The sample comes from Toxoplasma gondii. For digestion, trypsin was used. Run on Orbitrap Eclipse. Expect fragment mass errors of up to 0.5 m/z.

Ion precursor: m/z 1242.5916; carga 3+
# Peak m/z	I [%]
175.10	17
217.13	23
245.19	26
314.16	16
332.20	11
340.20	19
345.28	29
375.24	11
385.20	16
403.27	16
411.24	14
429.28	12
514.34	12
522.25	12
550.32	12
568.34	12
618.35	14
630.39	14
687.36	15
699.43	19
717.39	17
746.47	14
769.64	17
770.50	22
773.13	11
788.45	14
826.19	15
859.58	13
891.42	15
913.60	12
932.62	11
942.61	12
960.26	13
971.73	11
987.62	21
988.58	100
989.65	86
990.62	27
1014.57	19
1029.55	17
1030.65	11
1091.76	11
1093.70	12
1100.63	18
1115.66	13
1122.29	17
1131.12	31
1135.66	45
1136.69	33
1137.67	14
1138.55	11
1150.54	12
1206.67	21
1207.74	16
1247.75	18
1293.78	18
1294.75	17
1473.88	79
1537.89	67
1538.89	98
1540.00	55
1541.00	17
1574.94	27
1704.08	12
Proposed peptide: EASSPGTSPQASSSGASASPSPFLPFSAFPSSSVADAVR - 90%
Elemental formula: C161H245N43O59; Theoretical neutral mass: 3724.7493 Da; Share of listed intensity explained: 37%; Species: Toxoplasma gondii
Assigned peaks: 175.10 [y1], 345.28 [y3], 891.42 [y9], 988.58 [y10], 1135.66 [y11], 568.34 [y11++], 1206.67 [y12], 1293.78 [y13], 1537.89 [y15], 769.64 [y15++], 826.19 [y16++], 375.24 [b4], 942.61 [b10], 1100.63 [b12], 514.34 [y5-NH3], 1029.55 [b23-H2O++], 630.39 [y6 or b7], 699.43 [y7-H2O or b8-H2O], 717.39 [b8 or y7], 1136.69 [y11 isotope], 1207.74 [y12 isotope], 1294.75 [y13 isotope]